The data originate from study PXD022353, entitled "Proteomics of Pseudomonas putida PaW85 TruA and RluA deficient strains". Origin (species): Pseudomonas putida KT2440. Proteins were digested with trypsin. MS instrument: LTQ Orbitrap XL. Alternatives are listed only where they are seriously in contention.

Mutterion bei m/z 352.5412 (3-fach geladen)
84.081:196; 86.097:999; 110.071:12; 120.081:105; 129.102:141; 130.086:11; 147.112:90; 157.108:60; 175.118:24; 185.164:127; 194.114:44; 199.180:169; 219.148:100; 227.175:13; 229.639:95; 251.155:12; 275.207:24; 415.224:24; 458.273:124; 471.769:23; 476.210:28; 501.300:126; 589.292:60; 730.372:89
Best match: LLVNDPEKK (prob. 0.99)
Mods: none; Elemental formula: C47H82N12O15; Error: -0.5 ppm; Share of listed intensity explained: 73%; Backbone bonds with an ion: 6 of 8; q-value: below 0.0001; Organism: Pseudomonas putida; Precursor neutral mass: 1054.602 Da; Order not shown by the fragments: N4-D5, P6-E7
Peak assignments:
84.081 immonium K-NH3
86.097 immonium L/I
129.102 y1-H2O
130.086 y1-NH3
147.112 y1
194.114 y3-NH3²⁺
199.180 a2
227.175 b2
251.155 y4²⁺
275.207 y2
415.224 y7²⁺
471.769 y8²⁺
501.300 y4
730.372 y6